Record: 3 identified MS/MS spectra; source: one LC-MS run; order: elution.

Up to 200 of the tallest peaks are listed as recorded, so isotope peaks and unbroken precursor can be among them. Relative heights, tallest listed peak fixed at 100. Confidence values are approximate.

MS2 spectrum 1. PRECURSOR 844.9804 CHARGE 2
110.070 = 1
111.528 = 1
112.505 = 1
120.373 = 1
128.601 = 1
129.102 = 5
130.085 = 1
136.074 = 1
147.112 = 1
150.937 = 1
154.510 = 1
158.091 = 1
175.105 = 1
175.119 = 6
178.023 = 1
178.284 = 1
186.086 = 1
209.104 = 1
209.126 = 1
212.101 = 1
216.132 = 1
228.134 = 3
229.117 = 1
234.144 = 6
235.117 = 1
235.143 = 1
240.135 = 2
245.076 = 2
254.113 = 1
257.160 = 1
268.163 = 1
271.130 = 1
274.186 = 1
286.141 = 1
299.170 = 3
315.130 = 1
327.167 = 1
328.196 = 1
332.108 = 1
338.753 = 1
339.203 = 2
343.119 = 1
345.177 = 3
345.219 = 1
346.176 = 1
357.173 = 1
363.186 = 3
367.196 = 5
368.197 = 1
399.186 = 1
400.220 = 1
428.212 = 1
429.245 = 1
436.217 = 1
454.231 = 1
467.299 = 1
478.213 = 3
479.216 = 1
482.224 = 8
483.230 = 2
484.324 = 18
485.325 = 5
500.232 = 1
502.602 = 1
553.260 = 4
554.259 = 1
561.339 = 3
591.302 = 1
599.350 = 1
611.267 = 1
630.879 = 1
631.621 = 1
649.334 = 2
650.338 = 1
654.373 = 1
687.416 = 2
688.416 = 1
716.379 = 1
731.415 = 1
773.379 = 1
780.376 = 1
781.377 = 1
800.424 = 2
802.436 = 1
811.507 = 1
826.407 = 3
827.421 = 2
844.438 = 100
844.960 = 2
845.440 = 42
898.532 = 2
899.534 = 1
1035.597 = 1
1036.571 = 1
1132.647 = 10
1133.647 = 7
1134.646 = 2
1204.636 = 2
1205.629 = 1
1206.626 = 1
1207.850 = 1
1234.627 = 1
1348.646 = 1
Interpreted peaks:
- 110.07: imm(H)
- 158.09: y1-NH3
- 175.12: y1
- 228.13: b2
- 257.16: y2-NH3
- 274.19: y2
- 299.17: b3
- 315.13: internal NAE
- 400.22: a4
- 428.21: b4
- 467.30: y4-NH3
- 484.32: y4
- 485.33: y4 13C
- 599.35: y5
- 630.88: y11++
- 649.33: internal PHSIVD
- 650.34: internal PHSIVD 13C
- 773.38: b7-NH3
- 811.51: y7
- 898.53: y8
- 899.53: y8 13C
- 1035.60: y9
- 1132.65: y10
- 1133.65: y10 13C
- 1134.65: y10 13C2
- 1204.64: b11
- 1205.63: b11 13C
- 1206.63: b11 13C2
Top hit: LNAEKPHSIVDPLVR via the M+1 peak (confidence 0.99)
Modified residues: none

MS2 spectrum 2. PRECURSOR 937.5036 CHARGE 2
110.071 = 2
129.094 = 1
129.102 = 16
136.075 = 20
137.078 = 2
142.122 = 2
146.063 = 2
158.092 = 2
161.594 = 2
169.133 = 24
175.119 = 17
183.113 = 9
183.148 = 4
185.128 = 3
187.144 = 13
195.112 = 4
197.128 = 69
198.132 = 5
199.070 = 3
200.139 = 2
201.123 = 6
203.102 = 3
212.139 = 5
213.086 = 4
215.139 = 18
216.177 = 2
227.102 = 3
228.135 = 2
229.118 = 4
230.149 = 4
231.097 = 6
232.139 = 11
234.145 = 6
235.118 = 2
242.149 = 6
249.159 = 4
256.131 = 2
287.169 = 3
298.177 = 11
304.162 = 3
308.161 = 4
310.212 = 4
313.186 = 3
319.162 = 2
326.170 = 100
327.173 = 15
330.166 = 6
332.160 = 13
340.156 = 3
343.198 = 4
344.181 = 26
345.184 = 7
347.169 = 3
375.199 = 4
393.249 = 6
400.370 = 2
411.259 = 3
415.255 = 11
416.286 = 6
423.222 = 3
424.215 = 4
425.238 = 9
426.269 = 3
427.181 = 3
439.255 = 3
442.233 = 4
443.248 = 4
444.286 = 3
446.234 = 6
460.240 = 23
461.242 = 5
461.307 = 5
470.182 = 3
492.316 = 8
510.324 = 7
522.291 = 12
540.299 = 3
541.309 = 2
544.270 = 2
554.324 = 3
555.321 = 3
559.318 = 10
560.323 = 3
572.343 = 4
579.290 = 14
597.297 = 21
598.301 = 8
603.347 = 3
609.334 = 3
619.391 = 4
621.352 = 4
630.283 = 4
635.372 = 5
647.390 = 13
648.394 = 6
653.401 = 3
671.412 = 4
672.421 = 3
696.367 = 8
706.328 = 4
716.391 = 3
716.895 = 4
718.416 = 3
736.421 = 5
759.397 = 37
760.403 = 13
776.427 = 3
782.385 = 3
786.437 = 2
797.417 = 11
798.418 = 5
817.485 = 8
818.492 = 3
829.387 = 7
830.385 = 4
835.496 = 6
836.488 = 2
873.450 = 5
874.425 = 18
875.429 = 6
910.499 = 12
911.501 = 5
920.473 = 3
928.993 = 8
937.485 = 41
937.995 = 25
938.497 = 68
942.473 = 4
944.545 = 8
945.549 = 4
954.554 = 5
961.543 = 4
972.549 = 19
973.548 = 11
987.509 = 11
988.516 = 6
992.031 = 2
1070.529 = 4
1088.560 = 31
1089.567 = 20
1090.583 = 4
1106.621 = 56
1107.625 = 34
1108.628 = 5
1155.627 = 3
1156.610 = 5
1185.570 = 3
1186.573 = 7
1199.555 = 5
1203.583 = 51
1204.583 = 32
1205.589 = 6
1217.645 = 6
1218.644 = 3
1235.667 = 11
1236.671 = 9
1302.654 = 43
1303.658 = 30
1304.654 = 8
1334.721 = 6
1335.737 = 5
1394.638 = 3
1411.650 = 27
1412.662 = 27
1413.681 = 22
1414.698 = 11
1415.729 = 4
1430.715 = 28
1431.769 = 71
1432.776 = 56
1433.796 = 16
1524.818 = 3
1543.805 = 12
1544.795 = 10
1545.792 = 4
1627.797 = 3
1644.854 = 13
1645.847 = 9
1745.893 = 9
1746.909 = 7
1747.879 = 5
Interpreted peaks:
- 158.09: y1-NH3
- 175.12: y1
- 212.14: b2-H2O
- 230.15: b2
- 304.16: y2
- 313.19: b3-H2O
- 330.17: internal DTL
- 343.20: internal TLQ
- 375.20: y3
- 416.29: a4
- 426.27: b4-H2O
- 444.29: b4
- 446.23: y4
- 541.31: y5-H2O
- 554.32: b5-H2O
- 559.32: y5
- 560.32: y5 13C
- 572.34: b5
- 653.40: b6-H2O
- 671.41: b6
- 672.42: b6 13C
- 759.40: y7
- 760.40: y7 13C
- 786.44: b7
- 873.45: y16++
- 874.43: y8
- 875.43: y8 13C
- 928.99: p-NH3++
- 987.51: y9
- 988.52: y9 13C
- 1088.56: y10
- 1089.57: y10 13C
- 1185.57: y11-H2O
- 1186.57: y11-NH3
- 1203.58: y11
- 1204.58: y11 13C
- 1205.59: y11 13C2
- 1302.65: y12
- 1303.66: y12 13C
- 1304.65: y12 13C2
- 1430.72: y13
- 1543.81: y14
- 1644.85: y15
- 1645.85: y15 13C
- 1745.89: y16
- 1746.91: y16 13C
Top hit: KTTLQVDTLN[Deamidated]AELAAER (confidence 0.90)
Modified residues: deamidation on N10
Precursor error: +7.1 ppm

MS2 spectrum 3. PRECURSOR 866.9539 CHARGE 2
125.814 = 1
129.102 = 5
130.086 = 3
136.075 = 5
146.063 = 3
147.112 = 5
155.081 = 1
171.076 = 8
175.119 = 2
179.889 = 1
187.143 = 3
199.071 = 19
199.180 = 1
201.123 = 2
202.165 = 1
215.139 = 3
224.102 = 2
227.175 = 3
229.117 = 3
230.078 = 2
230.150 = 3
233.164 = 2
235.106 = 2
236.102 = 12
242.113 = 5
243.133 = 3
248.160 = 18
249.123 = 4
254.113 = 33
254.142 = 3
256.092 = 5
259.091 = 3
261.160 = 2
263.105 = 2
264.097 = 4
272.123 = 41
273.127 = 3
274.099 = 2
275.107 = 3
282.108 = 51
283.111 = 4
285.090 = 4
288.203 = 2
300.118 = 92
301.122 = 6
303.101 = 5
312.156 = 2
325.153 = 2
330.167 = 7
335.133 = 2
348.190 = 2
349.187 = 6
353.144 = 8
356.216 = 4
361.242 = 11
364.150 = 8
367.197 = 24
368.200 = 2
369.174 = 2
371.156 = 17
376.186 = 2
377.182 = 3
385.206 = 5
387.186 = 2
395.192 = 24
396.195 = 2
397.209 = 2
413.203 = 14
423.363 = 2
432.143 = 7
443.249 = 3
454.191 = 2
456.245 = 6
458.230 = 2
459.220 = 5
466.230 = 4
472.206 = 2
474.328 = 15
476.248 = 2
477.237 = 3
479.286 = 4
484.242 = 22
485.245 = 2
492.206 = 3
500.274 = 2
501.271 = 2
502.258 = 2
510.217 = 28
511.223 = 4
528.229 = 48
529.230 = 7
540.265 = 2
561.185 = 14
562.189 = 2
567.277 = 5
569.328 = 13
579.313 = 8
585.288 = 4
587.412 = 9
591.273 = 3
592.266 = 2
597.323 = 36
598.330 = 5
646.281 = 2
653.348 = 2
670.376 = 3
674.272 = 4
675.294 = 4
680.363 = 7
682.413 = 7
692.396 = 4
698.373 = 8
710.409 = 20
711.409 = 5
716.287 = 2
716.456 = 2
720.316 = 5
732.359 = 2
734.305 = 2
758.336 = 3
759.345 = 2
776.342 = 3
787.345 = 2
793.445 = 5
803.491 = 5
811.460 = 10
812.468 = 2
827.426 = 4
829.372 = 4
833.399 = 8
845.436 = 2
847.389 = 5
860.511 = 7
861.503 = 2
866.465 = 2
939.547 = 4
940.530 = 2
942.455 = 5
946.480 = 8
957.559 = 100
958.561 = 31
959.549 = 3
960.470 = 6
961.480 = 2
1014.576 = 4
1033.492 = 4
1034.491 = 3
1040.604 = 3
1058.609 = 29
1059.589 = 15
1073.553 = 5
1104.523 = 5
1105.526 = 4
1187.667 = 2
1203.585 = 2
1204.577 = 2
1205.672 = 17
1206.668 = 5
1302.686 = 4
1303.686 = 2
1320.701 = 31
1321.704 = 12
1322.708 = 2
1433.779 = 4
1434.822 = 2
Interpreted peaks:
- 129.10: y1-H2O
- 130.09: y1-NH3
- 147.11: y1
- 155.08: internal PG
- 171.08: a2
- 187.14: internal TI-CO
- 199.07: b2
- 199.18: internal LL-CO
- 201.12: internal ID-CO
- 215.14: internal TI
- 224.10: internal PGS-H2O
- 227.18: internal LL
- 229.12: internal ID
- 230.15: y2-H2O
- 235.11: internal DF-CO
- 242.11: internal PGS
- 243.13: internal EL
- 248.16: y2
- 249.12: internal FT
- 263.11: internal DF
- 272.12: a3
- 273.13: a3 13C
- 282.11: b3-H2O
- 283.11: b3-H2O 13C
- 300.12: b3
- 301.12: b3 13C
- 312.16: internal TID-H2O
- 330.17: internal TID
- 356.22: internal ELL
- 361.24: y3
- 364.15: internal DFT
- 371.16: internal PGSE
- 376.19: internal IDF
- 385.21: a4
- 387.19: internal GTID
- 395.19: b4-H2O
- 396.20: b4-H2O 13C
- 413.20: b4
- 443.25: internal SELL
- 474.33: y4
- 479.29: y9++
- 484.24: internal PGSEL
- 485.25: internal PGSEL 13C
- 510.22: b5-H2O
- 511.22: b5-H2O 13C
- 528.23: b5
- 529.23: b5 13C
- 587.41: y5
- 597.32: internal PGSELL
- 598.33: internal PGSELL 13C
- 675.29: b6
- 716.46: y6
- 758.34: b7-H2O
- 759.35: b7-H2O 13C
- 776.34: b7
- 803.49: y7
- 860.51: y8
- 939.55: y9-H2O
- 940.53: y9-NH3
- 957.56: y9
- 958.56: y9 13C
- 1040.60: y10-H2O
- 1058.61: y10
- 1187.67: y11-H2O
- 1205.67: y11
- 1206.67: y11 13C
- 1302.69: y12-H2O
- 1303.69: y12-H2O 13C
- 1320.70: y12
- 1321.70: y12 13C
- 1322.71: y12 13C2
- 1433.78: y13
Top hit: [Delta:H(2)C(2)]-DGTIDFTPGSELLITK (confidence 0.85)
Modified residues: an acetaldehyde adduct on the N-terminus
Precursor error: +0.1 ppm

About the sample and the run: The proteins had been digested by trypsin. Instrument: Orbitrap Fusion Lumos (fragmentation by HCD).